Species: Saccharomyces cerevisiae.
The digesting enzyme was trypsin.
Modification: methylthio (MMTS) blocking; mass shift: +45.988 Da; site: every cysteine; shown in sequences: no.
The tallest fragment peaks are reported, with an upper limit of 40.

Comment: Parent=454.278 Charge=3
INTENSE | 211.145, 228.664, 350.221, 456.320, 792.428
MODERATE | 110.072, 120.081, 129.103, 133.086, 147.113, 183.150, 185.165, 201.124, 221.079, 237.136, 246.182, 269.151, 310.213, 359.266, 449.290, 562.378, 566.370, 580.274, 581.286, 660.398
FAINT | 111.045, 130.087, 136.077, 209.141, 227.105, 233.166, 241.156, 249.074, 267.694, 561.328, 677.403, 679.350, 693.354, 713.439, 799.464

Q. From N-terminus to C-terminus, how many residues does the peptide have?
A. 12 residues long.

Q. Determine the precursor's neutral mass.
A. The expression (m/z − 1.00728) × 3 evaluates to 1359.812 Da.

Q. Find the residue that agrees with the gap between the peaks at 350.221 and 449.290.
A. Subtraction gives 99.069, which matches the residue mass of valine (V) (99.068).

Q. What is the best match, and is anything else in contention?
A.
1) LVHVIDDIPLVK [99%]

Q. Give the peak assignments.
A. 147.11 is y1, 246.18 is y2, 359.27 is y3, 456.32 is y4, 228.66 is y4^2, 799.46 is y7, 350.22 is b3, 449.29 is b4, 562.38 is b5, 677.40 is b6, 792.43 is b7, 129.10 is y1-H2O, 130.09 is y1-NH3, 185.17 is a2, 183.15 is IP-CO internal, 209.14 is VH-CO internal, 211.15 is IP internal, 237.14 is VH internal, 310.21 is PLV internal, 110.07 is imm. H

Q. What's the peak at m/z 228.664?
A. The peak at m/z 228.664 is the ion y4^2, which here means the last 4 residues (PLVK), charge 2+.

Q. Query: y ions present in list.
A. y1, y2, y3, y4 and y7.

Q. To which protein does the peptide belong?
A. Protein ARG5,6, mitochondrial (ARG5,6, Q01217), residues 789 to 800.